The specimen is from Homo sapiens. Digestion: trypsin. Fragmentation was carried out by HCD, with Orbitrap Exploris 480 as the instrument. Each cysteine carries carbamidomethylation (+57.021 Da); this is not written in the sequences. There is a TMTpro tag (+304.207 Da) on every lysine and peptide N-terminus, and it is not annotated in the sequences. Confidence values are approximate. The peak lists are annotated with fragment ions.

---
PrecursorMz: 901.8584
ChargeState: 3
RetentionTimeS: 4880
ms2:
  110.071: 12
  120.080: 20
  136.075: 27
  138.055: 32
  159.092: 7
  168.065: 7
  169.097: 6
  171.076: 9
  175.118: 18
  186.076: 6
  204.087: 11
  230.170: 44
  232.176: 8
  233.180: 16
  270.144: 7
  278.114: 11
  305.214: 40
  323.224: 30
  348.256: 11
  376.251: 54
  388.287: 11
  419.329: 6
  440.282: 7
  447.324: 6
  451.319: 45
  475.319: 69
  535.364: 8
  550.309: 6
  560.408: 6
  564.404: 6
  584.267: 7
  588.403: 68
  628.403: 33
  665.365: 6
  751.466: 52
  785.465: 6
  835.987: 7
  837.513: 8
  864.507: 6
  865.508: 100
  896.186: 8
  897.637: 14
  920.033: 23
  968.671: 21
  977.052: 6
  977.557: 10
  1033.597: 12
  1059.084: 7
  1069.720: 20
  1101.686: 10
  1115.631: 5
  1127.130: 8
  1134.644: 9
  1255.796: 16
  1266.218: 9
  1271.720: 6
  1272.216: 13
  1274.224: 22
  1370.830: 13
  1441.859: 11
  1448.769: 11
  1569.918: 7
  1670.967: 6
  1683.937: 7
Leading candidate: unidentified